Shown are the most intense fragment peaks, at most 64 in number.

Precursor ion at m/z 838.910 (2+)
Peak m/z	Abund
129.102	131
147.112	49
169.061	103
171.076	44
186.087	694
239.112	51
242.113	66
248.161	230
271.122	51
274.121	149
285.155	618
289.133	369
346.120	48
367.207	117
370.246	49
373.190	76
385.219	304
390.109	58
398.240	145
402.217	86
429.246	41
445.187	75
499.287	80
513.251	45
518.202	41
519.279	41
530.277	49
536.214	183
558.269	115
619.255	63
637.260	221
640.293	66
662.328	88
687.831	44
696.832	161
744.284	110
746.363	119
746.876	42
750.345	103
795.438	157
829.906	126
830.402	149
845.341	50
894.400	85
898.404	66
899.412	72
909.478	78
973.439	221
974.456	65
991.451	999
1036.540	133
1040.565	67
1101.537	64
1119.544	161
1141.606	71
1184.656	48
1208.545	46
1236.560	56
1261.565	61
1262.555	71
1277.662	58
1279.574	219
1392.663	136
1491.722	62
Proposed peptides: {"GQVLC(+57.02)KPGSITC(+47.98)HTK": "90%"}
Monoisotopic mass: 1675.8022 Da; Intensity explained: 82%; Bond coverage: 12 of 14; Source protein: Elongation factor Tu (tuf, B0MHF0); Organism: Anaerostipes caccae
Peak labels:
y9: 991.451
b2: 186.087
b3: 285.155
internal-C(+57.02)K: 289.133
y3: 385.219
y2: 248.161
y5: 637.260
y9-H2O: 973.439
y11: 1279.574
y4: 536.214
y10: 1119.544
y12++: 696.832
prec-NH3++: 830.402
internal-LC(+57.02): 274.121
b4: 398.240
y12: 1392.663
y1-H2O: 129.102
prec-H2O++: 829.906
y13++: 746.363
y3-H2O: 367.207
b5: 558.269
y6: 750.345
b2-NH3: 169.061
internal-LC(+57.02)K: 402.217
y8: 894.400
internal-VLC(+57.02): 373.190
b11: 1141.606
y11-NH3: 1262.555
b10: 1040.565
internal-PGS: 242.113
y11++: 640.293
y10-H2O: 1101.537
y5-H2O: 619.255
y13: 1491.722
y11-H2O: 1261.565
internal-TC(+47.98)H: 390.109
internal-HT: 239.112
y1: 147.112
a5: 530.277
a4: 370.246
y12-H2O++: 687.831
y4-H2O: 518.202

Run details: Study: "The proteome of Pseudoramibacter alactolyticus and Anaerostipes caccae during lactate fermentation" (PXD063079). Species in the dataset: Anaerostipes caccae and Pseudoramibacter alactolyticus. Proteomics of the chain-elongating bacteria Pseudoramibacter alactolyticus and Anaerostipes caccae grown on lactate with added acetate. For P. alactolyticus, the effect of leaving out acetate on the soluble proteome was also tested by comparing cultures grown on lactate with and without acetate. Sample conditions: material: cells; time: mid-exponential phase. Proteolysis: trypsin. Setup: Q Exactive, HCD.